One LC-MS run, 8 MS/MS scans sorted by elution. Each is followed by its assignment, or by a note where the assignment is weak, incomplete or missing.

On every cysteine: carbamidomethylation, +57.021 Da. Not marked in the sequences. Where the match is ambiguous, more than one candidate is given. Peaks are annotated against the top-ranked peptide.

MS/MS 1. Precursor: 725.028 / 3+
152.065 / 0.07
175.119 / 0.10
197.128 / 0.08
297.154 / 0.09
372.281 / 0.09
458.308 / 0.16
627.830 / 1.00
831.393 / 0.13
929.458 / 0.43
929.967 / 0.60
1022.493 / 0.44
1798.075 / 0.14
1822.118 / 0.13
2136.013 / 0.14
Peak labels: 175.119 is y1; 197.128 is internal PV; 297.154 is b3-H2O; 458.308 is y4; 627.830 is y11 2+; 831.393 is y14 2+; 929.458 is y16 2+; 929.967 is y16 2+ isotope; 1022.493 is y18 2+
Ranking: {"KGEPVEYDGPRNEQDIVAR via the M+1 peak": 0.90}

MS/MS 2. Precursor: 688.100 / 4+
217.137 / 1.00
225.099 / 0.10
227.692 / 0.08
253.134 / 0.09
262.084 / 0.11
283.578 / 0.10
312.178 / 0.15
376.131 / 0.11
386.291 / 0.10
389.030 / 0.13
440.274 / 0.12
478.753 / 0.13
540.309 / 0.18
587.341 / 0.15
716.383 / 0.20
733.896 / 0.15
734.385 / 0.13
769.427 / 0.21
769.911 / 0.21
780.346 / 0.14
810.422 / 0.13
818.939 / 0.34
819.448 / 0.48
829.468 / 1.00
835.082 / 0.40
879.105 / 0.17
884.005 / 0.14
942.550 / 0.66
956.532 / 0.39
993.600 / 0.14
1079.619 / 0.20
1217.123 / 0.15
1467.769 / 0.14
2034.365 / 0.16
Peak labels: 217.137 is a2; 225.099 is internal SH; 262.084 is internal CT; 312.178 is y2; 376.131 is internal CTN; 440.274 is y3; 540.309 is y8 2+; 587.341 is y4; 716.383 is y5; 733.896 is y12 2+; 829.468 is y6; 835.082 is y21 3+; 942.550 is y7; 956.532 is y16 2+; 1079.619 is y8
Ranking: {"IMCTNSEFKVAVNSSHILEFKHR via the M+2 peak": 0.95}

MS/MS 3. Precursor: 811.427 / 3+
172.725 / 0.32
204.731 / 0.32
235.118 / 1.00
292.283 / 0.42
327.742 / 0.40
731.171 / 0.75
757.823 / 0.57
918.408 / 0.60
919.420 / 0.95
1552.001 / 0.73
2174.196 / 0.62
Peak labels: 235.118 is b2
Ranking: {"PHSFPFLSTEQKKELSDIAQK via the M+2 peak": 0.30}

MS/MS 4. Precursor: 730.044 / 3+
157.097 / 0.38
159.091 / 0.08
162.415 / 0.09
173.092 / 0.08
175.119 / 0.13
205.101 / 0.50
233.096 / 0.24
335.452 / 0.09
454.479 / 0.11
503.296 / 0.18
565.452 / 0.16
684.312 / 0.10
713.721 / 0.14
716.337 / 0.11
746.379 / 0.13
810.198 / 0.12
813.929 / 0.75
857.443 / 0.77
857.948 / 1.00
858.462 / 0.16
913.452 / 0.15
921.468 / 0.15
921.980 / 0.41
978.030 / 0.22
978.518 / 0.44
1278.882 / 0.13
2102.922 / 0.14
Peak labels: 173.092 is internal AT; 175.119 is y1; 205.101 is a2; 233.096 is b2; 503.296 is y4; 746.379 is y7; 813.929 is y15 2+; 857.443 is y16 2+; 857.948 is y16 2+ isotope; 921.468 is y17 2+; 978.030 is y18 2+
Ranking: {"TMLQSPATVVRQEGADLQSR via the M+1 peak": 0.90}

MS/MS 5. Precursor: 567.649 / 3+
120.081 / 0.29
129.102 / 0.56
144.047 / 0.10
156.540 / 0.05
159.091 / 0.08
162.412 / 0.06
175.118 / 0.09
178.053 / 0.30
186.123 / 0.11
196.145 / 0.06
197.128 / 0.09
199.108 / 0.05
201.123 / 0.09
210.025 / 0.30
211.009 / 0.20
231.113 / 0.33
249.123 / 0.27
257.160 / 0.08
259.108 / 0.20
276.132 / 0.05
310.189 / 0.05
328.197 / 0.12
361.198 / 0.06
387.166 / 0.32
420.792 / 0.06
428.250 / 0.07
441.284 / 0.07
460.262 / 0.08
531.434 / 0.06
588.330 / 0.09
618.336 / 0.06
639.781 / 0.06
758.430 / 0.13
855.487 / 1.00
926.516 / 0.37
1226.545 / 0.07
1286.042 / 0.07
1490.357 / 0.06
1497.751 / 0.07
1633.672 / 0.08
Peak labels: 120.081 is imm. F; 159.091 is imm. W; 175.118 is y1; 186.123 is internal GK; 249.123 is a2; 257.160 is internal AGK; 259.108 is b2-H2O; 276.132 is internal FQ; 328.197 is internal AGKA; 361.198 is y2; 387.166 is b3-H2O; 428.250 is y7 2+; 460.262 is y3; 588.330 is y4; 758.430 is y6; 855.487 is y7; 926.516 is y8
Ranking: {"EFQIAGKAPGLQVWR via the M+1 peak": 0.99}

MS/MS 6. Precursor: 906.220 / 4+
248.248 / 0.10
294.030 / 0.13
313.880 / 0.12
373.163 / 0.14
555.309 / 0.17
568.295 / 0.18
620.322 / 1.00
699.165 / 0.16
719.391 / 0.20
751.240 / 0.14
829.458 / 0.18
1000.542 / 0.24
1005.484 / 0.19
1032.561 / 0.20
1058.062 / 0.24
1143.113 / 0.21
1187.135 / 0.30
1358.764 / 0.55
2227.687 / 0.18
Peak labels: 555.309 is internal PLDTK; 620.322 is y6; 719.391 is y7; 1000.542 is y19 2+; 1005.484 is b9; 1032.561 is y10; 1058.062 is y20 2+; 1143.113 is y22 2+; 1358.764 is y13
Ranking: {"VEKLADDFSLMSGLDSPLDTKPKTAEIVPTTSSK via the M+1 peak": 0.60}

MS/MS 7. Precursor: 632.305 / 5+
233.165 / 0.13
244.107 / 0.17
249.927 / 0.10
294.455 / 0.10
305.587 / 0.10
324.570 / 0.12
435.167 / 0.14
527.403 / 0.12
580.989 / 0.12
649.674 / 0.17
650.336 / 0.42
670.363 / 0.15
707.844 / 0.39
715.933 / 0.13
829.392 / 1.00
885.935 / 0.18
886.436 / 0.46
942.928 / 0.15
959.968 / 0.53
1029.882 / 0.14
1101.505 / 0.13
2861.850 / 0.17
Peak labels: 244.107 is internal GW; 435.167 is b4-NH3; 650.336 is y11 2+; 670.363 is y6; 707.844 is y12 2+; 829.392 is y14 2+; 885.935 is y15 2+; 886.436 is y15 2+ isotope
Ranking: {"QGHEPPTFTGWFLGWDTARWDSHTVAR via the M+2 peak": 0.60}

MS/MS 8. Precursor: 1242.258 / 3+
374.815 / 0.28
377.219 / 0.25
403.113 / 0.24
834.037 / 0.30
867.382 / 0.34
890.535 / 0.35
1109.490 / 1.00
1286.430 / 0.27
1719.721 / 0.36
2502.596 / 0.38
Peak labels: 377.219 is y3; 867.382 is y7; 890.535 is b8; 1109.490 is y10
Ranking: {"TSLFIKLSPQYQGLVCGLCGNYDGNANNDFTTR via the M+1 peak": 0.60}

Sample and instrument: Sample organism: Salmo salar. Protein digestion was performed with trypsin. Instrument used: Q Exactive. Fragmentation used: HCD.